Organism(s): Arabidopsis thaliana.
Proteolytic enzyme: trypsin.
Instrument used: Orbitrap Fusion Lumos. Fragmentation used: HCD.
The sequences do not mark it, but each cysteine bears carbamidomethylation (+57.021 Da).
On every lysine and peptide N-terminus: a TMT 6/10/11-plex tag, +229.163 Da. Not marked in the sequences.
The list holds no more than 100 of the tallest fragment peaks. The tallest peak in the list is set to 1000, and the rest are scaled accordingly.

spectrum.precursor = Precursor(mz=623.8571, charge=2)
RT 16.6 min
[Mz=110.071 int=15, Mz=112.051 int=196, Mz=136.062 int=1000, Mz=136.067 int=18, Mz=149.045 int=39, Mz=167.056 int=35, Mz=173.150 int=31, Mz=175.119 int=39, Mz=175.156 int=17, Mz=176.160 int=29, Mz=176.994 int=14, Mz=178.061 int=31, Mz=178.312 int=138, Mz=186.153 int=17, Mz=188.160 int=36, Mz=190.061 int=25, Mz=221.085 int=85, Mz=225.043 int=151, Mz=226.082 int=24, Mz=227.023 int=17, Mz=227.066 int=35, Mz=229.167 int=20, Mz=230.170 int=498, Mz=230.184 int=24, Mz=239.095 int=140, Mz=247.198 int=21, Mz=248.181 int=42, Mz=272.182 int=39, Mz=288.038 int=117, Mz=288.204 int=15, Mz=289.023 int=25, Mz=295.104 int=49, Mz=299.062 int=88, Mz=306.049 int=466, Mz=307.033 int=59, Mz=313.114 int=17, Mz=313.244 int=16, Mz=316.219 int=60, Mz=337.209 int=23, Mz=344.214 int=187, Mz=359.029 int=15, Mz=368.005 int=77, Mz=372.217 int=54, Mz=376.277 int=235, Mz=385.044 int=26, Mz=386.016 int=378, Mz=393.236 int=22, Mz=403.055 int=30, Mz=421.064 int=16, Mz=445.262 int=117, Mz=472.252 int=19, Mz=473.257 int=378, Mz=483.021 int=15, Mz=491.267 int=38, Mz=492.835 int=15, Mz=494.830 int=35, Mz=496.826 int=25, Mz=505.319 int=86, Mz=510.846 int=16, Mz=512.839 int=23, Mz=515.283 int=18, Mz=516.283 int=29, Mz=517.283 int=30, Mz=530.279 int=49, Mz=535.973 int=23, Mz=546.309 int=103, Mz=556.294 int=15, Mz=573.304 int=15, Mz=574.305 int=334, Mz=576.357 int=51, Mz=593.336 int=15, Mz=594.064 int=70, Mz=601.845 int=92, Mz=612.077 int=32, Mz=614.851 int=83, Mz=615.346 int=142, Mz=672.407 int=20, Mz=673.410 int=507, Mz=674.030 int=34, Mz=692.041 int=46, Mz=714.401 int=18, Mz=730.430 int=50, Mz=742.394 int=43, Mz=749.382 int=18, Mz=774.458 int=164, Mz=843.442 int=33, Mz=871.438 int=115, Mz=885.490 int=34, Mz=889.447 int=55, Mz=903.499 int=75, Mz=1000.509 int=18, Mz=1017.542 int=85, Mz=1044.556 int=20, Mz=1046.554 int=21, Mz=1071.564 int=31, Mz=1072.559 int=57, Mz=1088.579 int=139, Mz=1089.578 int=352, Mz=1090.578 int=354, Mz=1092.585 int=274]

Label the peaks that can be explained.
{"y1": 376.28, "y2": 505.32, "y3": 576.36, "y4": 673.41, "y4(2+)": 337.21, "y5": 774.46, "y6": 903.50, "b1": 344.21, "b2": 473.26, "b3": 574.31, "b5": 742.39, "b6": 871.44, "y6-H2O": 885.49, "b3-H2O": 556.29, "a1": 316.22, "a2": 445.26, "a3": 546.31, "a5": 714.40, "a6": 843.44, "parent-H2O(2+)": 614.85, "parent-NH3(2+)": 615.35, "whole tag": 230.17}

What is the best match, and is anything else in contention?
NETPAEK (99%)

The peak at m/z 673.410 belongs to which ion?
m/z 673.410 is y4: the last 4 residues (PAEK), charge 1+.

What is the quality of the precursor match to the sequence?
From the calculated m/z, 623.8558, an error of +2.1 ppm follows.

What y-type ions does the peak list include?
y1, y2, y3, y4, y5 and y6.

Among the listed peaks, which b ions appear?
b1, b2, b3, b5 and b6.